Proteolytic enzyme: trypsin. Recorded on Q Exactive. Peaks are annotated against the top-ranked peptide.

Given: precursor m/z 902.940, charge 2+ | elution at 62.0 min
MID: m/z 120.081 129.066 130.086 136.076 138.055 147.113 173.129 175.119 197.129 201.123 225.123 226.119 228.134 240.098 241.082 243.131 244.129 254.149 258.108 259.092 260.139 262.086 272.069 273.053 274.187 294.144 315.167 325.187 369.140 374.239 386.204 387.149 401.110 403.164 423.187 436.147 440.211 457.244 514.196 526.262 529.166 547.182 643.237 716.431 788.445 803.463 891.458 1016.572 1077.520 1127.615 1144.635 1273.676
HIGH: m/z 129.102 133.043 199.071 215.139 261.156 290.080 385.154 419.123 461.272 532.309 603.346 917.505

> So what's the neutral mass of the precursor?
1803.865 Da; that is (m/z − 1.00728) times 2.

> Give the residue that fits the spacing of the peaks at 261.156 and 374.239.
A residue mass of 113.084, that of leucine or isoleucine (L/I), matches the observed gap of 113.083.

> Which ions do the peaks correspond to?
147.113 -> y(1) +K, 261.156 -> y(2) +N, 374.239 -> y(3) +I, 461.272 -> y(4) +S, 532.309 -> y(5) +A, 603.346 -> y(6) +A, 716.431 -> y(7) +L, 803.463 -> y(8) +S, 917.505 -> y(9) +N, 1016.572 -> y(10) +V, 1144.635 -> y(11) +Q, 1273.676 -> y(12) +E, 243.131 -> b(2) +EI, 403.164 -> b(3) +C(+57.02), 129.102 -> y(1)-H2O, 130.086 -> y(1)-NH3, 244.129 -> y(2)-NH3, 1127.615 -> y(11)-NH3, 225.123 -> b(2)-H2O, 385.154 -> b(3)-H2O, 514.196 -> b(4)-H2O, 643.237 -> b(5)-H2O, 215.139 -> a(2), 173.129 -> int(SL-CO), 201.123 -> int(SL), 228.134 -> int(QV), 240.098 -> int(EQ-H2O), 241.082 -> int(EE-H2O), 258.108 -> int(EQ), 259.092 -> int(EE), 262.086 -> int(C(+57.02)E-CO), 272.069 -> int(C(+57.02)E-H2O), 290.080 -> int(C(+57.02)E), 315.167 -> int(NSL), 369.140 -> int(EEQ-H2O), 386.204 -> int(NSLA), 387.149 -> int(EEQ), 401.110 -> int(C(+57.02)EE-H2O), 419.123 -> int(C(+57.02)EE), 547.182 -> int(C(+57.02)EEQ), 133.043 -> C(cam) immonium

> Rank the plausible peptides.
EIC(+57.02)EEQVNSLAASINK
Reliability: secure
Other contenders: nothing close

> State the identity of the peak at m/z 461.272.
Identity of m/z 461.272: y(4) - the last 4 residues (SINK), charge 1+.

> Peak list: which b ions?
b2 and b3.

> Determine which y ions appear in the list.
y1, y2, y3, y4, y5, y6, y7, y8, y9, y10, y11 and y12.